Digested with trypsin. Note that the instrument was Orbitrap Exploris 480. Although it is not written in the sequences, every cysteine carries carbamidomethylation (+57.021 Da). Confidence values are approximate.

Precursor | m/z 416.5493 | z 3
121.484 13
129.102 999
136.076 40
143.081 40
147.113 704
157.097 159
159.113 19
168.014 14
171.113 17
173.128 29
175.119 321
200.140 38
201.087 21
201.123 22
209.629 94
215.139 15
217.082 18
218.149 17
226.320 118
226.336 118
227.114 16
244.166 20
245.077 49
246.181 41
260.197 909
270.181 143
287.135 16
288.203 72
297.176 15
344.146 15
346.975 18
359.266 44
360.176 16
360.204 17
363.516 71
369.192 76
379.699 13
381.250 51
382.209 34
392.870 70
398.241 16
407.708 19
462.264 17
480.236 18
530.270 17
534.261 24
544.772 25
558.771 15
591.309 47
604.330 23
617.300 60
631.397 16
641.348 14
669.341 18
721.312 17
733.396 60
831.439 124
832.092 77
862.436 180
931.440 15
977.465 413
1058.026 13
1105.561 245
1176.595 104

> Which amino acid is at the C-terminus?
R, that is, arginine.

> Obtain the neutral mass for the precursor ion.
1246.626 Da = 3 × (m/z − 1.00728).

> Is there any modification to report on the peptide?
The answer is no.

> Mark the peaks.
175.119: y1, 209.629: y3(2+), 733.396: y6, 862.436: y7, 977.465: y8, 1105.561: y9, 369.192: y9(3+), 1176.595: y10, 392.870: y10(3+), 143.081: b2, 530.270: y4-17, 617.300: y5-17, 544.772: y9-17(2+), 344.146: internal DEV

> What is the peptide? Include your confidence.
AAKDEVSESRR
P(correct): 0.99